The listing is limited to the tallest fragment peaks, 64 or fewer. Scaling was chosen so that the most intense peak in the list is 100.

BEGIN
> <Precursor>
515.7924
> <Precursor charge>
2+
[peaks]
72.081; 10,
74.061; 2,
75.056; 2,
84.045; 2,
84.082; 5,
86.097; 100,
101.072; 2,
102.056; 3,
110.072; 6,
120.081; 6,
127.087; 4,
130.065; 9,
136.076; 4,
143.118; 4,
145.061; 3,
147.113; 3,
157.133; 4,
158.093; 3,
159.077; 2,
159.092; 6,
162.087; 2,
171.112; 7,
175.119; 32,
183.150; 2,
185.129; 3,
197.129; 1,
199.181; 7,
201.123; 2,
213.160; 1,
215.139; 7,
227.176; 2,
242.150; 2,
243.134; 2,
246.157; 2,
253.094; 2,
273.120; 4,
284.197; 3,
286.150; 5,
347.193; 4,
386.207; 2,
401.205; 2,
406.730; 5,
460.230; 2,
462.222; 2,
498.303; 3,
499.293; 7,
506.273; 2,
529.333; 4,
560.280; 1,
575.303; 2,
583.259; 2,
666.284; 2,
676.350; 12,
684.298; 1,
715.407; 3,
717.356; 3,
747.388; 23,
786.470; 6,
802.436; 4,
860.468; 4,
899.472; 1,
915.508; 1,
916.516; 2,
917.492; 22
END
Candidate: IGIATLDAEK, probability 0.99
Mods: none
Molecular formula: C45H79N11O16
Theoretical neutral mass: 1029.5706 Da
Share of listed intensity explained: 56%
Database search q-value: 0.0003
Interpreted peaks:
y1+	147.113
y3+	347.193
y4+	462.222
y5+	575.303
y6+	676.350
y7+	747.388
y8+	860.468
y9+	917.492
b2+	171.112
b3+	284.197
a2+	143.118
IA-CO internal	157.133
IA internal	185.129
TL-H2O internal	197.129
TL internal	215.139
GIA internal	242.150
ATLD internal	401.205
T immonium	74.061
E-H2O immonium	84.045
K-NH3 immonium	84.082
L/I immonium	86.097
E immonium	102.056

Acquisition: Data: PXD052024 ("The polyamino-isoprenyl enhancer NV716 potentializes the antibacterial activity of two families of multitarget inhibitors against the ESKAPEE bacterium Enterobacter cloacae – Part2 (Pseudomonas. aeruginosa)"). The biological source of the sample is Pseudomonas aeruginosa BWHPSA046. The proteins underwent trypsin digestion. Instrument | Q Exactive Plus. Peaks come from MaxQuant's processed lists, in which most multiply charged fragments are given as 1+.